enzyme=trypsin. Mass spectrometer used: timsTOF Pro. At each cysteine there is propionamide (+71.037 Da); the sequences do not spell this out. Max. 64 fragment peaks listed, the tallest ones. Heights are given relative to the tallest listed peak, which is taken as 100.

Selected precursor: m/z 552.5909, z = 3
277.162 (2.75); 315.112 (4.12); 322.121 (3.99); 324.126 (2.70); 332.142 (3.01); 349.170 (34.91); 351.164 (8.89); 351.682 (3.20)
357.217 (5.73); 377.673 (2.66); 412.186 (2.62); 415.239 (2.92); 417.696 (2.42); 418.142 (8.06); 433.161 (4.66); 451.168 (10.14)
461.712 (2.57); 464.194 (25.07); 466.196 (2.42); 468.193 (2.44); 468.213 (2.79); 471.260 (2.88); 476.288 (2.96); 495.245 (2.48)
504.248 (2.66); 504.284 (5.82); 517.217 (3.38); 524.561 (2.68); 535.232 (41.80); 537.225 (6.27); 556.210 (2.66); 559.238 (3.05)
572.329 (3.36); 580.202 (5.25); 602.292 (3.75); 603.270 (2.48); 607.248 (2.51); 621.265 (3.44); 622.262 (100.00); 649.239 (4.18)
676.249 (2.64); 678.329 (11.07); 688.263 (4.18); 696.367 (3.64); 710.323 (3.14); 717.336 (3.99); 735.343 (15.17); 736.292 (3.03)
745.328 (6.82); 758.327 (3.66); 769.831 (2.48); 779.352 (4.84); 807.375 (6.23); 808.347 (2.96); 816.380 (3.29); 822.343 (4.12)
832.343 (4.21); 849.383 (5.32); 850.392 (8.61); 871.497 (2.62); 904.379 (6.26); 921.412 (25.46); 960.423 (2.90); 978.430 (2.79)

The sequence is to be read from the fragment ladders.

With a charge of 3+, the precursor at m/z 552.5909 amounts to 1654.751 Da as a neutral molecule.

Beginning at water plus a proton (19.018), read the y ions from the C-terminus:
y2 349.170: +330.152 = perhaps C(+71.04) + R (order unknown)
y3 464.194: +115.024 = D
y4 535.232: +71.038 = A
y5 622.262: +87.030 = S
y6 735.343: +113.081 = L/I
y7 849.383: +114.040 = N
y8 978.430: +129.047 = E
The last y ion falls 677.33 short of MH+, which corresponds to an unresolved gap

Starting from a proton (1.007), the b series reads from the N-terminus:
b 357.217: +356.210 = an unresolved gap
b 504.284: +147.067 = F
b 678.329: +174.045 = C(+71.04)
b 807.375: +129.046 = E
b 921.412: +114.037 = N

That gives [356.210 Da]FCENLSAD[330.152 Da]; these steps do not settle the rest. L is written for L/I.

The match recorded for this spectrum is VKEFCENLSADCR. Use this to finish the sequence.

356.210 = VKE (calculated 356.206)
330.152 = C(+71.04)R (calculated 330.147)
Peptide mass: 1654.744 Da (calculated).

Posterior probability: 99%
Interpreted peaks: internal FC = 322.121, y2-NH3 = 332.142, y2 = 349.170, b3 = 357.217, internal CEN = 418.142, internal EFC = 451.168, y3 = 464.194, a4 = 476.288, b4 = 504.284, y4-H2O = 517.217, y4 = 535.232, y5 = 622.262, b5 = 678.329, y6-H2O = 717.336, y6 = 735.343, y12-H2O++ = 769.831, b6 = 807.375, y7 = 849.383, b7-NH3 = 904.379, b7 = 921.412, y8-H2O = 960.423, y8 = 978.430